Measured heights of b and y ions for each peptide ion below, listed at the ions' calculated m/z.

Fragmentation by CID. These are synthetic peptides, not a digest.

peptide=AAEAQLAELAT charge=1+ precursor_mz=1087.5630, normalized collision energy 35
584.304 4 b6
655.341 5 b7
784.384 16 b8
897.468 63 b9
968.505 100 b10

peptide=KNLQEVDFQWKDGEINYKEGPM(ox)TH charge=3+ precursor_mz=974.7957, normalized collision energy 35
356.229 10 b3
484.288 5 b4
501.213 10 y4
546.743 5 y9++
558.234 38 y5
603.285 10 y10++
613.330 14 b5
687.277 24 y6
696.317 38 y12++
712.399 33 b6
753.830 14 y13++
766.381 57 b12++
815.372 38 y7
817.878 19 y14++
827.426 76 b7
859.413 38 b14++
910.917 52 y15++
915.955 33 b15++
978.435 10 y8
1048.481 100 y17++
1054.508 29 b17++
1092.478 62 y9
1102.553 43 b9
1105.994 48 y18++
1118.555 52 b18++
1155.528 48 y19++
1183.077 57 b19++
1205.562 33 y10
1211.587 38 b20++
1220.050 52 y20++
1284.079 14 y21++
1288.632 43 b10
1333.631 24 b22++
1334.604 19 y11
1340.621 48 y22++
1384.155 52 b23++
1391.626 38 y12
1397.642 48 y23++
1416.727 10 b11
1506.653 24 y13
1531.754 24 b12

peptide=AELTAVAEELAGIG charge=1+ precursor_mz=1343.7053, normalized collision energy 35
785.404 1 b8
914.447 2 b9
1027.531 6 b10
1098.568 16 b11
1155.589 39 b12
1268.673 100 b13

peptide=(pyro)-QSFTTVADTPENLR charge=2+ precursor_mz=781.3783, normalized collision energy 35
288.203 2 y2
402.246 3 y3
447.187 3 b4
531.289 5 y4
548.235 5 b5
558.288 1 y10++
608.812 7 y11++
628.341 77 y5
647.304 26 b6
682.346 4 y12++
718.341 33 b7
725.862 2 y13++
729.389 35 y6
833.368 6 b8
844.416 36 y7
915.453 100 y8
934.415 64 b9
1014.521 13 y9
1115.569 4 y10
1274.554 2 b12
1387.638 7 b13

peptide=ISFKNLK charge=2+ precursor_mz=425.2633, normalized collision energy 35
147.113 10 y1
201.123 20 b2
238.647 1 b4++
251.671 2 y4++
260.197 6 y2
325.205 27 y5++
348.192 2 b3
352.211 2 b6++
368.721 100 y6++
374.240 24 y3
476.287 2 b4
502.335 22 y4
590.330 7 b5
649.403 69 y5
703.414 14 b6
736.435 48 y6

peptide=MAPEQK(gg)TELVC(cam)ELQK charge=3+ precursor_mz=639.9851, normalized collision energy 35
203.085 8 b2
275.171 5 y2
339.168 5 y5++
388.255 10 y3
429.180 5 b4
445.244 10 y7++
450.716 2 b7++
509.766 2 y8++
515.237 10 b8++
517.298 8 y4
557.239 15 b5
560.289 5 y9++
571.779 20 b9++
621.313 41 b10++
677.329 44 y5
681.358 5 y10++
701.329 3 b11++
745.388 5 y11++
765.850 5 b12++
776.397 34 y6
799.377 2 b6
809.909 3 y12++
822.392 14 b13++
858.435 100 y13++
886.421 37 b14++
889.481 17 y7
893.954 15 y14++
900.424 2 b7
1018.524 5 y8
1029.467 3 b8
1142.551 2 b9

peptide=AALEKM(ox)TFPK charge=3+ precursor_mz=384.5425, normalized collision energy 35
143.081 12 b2
244.166 2 y2
256.166 2 b3
448.731 14 y7++
454.731 2 b8++
492.282 2 y4
505.273 100 y8++
540.792 13 y9++

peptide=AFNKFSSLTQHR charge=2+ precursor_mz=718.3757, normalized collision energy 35
219.113 2 b2
312.178 14 y2
333.156 5 b3
371.204 2 y6++
391.695 2 b7++
414.720 2 y7++
440.236 12 y3
461.251 12 b4
488.254 4 y8++
498.761 4 b9++
541.284 26 y4
552.301 14 y9++
608.319 28 b5
609.323 39 y10++
631.320 5 b11++
654.368 46 y5
682.857 18 y11++
695.351 18 b6
741.400 26 y6
782.383 4 b7
828.432 89 y7
895.467 9 b8
975.501 100 y8
996.515 2 b9
1103.596 7 y9
1124.573 7 b10
1217.639 4 y10
1261.632 9 b11

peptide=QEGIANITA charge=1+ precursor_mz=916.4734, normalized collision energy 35
428.214 6 b4
489.267 6 y5
499.251 8 b5
613.294 11 b6
659.372 14 y7
726.378 61 b7
827.426 100 b8

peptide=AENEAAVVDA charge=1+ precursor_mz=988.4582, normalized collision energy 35
444.173 3 b4
474.256 1 y5
515.210 3 b5
545.293 2 y6
586.247 10 b6
674.336 1 y7
685.315 51 b7
784.384 100 b8
788.378 3 y8
899.411 33 b9

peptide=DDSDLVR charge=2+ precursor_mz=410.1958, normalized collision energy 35
175.119 22 y1
231.061 53 b2
274.187 20 y2
295.169 5 y5++
318.093 11 b3
352.682 3 y6++
387.271 23 y3
433.120 8 b4
502.298 24 y4
546.204 10 b5
589.330 100 y5
645.273 12 b6

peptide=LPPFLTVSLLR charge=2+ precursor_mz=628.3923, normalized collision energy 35
211.144 8 b2
288.203 1 y2
401.287 3 y3
455.265 4 b4
488.319 7 y4
523.324 36 y9++
568.349 10 b5
571.850 100 y10++
587.388 5 y5
669.397 3 b6
688.435 14 y6
768.465 4 b7
801.519 8 y7
855.497 1 b8
948.588 4 y8
968.582 1 b9
1045.641 76 y9
1081.666 2 b10

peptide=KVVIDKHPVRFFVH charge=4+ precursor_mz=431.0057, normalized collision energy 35
156.077 5 y1
346.859 43 y8+++
389.558 100 y9+++
402.214 7 y3
402.729 2 y6++
410.756 2 b7++
451.256 28 y7++
465.595 5 y11+++
498.617 30 y12+++
519.785 40 y8++
522.649 9 b13+++
531.640 32 y13+++
555.350 21 b5
583.833 1 y9++
641.346 4 y10++
683.445 4 b6
697.888 6 y11++
747.422 2 y12++
901.504 1 y7